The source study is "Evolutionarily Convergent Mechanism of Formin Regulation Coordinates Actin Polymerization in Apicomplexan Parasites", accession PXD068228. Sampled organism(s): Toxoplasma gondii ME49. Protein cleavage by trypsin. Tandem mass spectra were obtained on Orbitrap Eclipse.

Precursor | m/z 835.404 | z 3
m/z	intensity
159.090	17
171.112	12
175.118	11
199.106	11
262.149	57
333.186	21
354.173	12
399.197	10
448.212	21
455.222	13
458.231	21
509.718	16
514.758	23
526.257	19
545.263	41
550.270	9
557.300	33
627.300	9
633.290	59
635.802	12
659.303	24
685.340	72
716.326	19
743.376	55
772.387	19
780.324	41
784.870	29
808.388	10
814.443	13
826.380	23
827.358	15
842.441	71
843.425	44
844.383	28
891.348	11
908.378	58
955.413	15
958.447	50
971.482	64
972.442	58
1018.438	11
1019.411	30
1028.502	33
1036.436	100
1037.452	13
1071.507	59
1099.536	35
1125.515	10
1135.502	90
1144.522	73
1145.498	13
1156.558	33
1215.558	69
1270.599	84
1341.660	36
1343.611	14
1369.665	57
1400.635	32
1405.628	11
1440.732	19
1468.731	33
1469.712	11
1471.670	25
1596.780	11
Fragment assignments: 1036.436 y9; 1135.502 y10; 1270.599 b12; 685.340 b13++; 842.441 b7; 971.482 b8; 633.290 y6; 1071.507 y10-CH4SO; 908.378 y8; 972.442 y9-CH4SO; 1369.665 b13; 262.149 y2; 743.376 b6; 780.324 y7; 1099.536 b10; 1468.731 b14; 1028.502 b9; 557.300 b5; 1156.558 b11; 1019.411 y9-NH3; 844.383 y8-CH4SO; 514.758 b9++; 448.212 y4; 333.186 y3; 458.231 b4; 716.326 y7-CH4SO; 159.090 Imm-W; 509.718 y9-H2O++; 814.443 a7; 635.802 b12++; 1596.780 b15; 891.348 y8-NH3; 1018.438 y9-H2O; 175.118 y1; 1405.628 y13; 627.300 b12-NH3++; 550.270 b10++
Candidate peptides:
  SRVDVWVEGAGNVVQQM[Oxidation]GQDASR - high, 99%
Calculated monoisotopic mass: 2503.1874 Da
Cleavages seen: 18 of 22
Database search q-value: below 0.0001
From protein: Uncharacterized protein (TGME49_309600, A0A125YR84)
Location: 456-478
Species: Toxoplasma gondii
Measured neutral mass: 2503.190 Da
Order taken from the database: S1-D4, G18-Q19
Probably co-isolated: TPAGQAWDALNPADSR [z=2] - 199.106 b2; 455.222 b5; 526.257 b6; 545.263 y5; 659.303 y6; 772.387 y7; 827.358 b8; 843.425 y8; 958.447 y9; 1125.515 b11; 1144.522 y10; 1215.558 y11; 1343.611 y12; 1400.635 y13; 1471.670 y14